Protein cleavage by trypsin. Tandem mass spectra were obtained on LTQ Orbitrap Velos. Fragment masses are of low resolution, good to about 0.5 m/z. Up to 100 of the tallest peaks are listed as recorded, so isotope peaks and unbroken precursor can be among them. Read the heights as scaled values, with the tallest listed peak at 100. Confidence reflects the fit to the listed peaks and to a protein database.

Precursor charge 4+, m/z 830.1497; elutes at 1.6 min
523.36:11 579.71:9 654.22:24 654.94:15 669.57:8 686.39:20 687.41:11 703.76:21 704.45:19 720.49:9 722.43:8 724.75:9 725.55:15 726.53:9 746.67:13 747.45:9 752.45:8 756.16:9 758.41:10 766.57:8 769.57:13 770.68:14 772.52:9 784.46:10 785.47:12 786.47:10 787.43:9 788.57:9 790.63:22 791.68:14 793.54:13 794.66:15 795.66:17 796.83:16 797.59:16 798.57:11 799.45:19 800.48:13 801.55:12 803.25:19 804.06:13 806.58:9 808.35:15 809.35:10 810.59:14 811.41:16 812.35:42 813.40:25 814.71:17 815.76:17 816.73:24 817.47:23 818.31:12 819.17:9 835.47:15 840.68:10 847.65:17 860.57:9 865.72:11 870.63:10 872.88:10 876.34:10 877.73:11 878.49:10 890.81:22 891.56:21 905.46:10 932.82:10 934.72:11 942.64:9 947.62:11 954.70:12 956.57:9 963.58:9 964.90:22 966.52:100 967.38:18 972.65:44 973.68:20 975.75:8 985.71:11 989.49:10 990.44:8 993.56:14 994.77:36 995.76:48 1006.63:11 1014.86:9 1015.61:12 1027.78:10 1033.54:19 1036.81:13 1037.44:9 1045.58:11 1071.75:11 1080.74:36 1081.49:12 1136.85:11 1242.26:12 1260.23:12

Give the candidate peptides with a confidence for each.
1) EAYEQTLPLLSEYSTWVGQHEGLYNAYR (confidence 0.99)

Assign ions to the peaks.
y16++ 972.65, y18++ 1080.74, y5 686.39, y6 799.45, y14++ 847.65, b7 835.47, b22++ 1260.23, y21++ 1242.26, y4 523.36, y5 M+1 687.41, b9 1045.58, b16++ 956.57, b6 722.43

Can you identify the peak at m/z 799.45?
The peak at m/z 799.45 comes from y6, that is, the last 6 residues (LYNAYR), charge 1+.

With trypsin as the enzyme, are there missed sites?
The peptide contains none.

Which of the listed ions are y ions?
y4, y5, y6, y14, y16, y18 and y21.